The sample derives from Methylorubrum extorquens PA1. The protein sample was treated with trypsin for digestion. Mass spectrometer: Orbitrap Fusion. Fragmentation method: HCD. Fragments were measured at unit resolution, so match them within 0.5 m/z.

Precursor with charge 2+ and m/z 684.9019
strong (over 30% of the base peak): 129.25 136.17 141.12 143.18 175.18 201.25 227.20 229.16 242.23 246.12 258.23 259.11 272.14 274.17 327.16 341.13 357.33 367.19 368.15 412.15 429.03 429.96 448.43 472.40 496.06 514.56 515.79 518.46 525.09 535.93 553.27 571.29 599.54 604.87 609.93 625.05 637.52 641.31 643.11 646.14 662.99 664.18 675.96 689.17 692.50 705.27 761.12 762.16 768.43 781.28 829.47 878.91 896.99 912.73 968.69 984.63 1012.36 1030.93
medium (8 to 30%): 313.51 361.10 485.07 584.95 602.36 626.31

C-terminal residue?
Arginine, symbol R.

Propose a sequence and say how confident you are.
1. TVRIEQIGSPIR (almost certain, 98%)

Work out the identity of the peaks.
- prec-18(2+), 675.96
- y1, 175.18
- b3, 357.33
- b5, 599.54
- b2, 201.25
- y4, 472.40
- b9, 984.63
- y10(2+), 584.95

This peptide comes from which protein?
Large ribosomal subunit protein uL30 (rpmD, A9W4S2), residues 5 to 16.

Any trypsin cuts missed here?
1, namely after R3.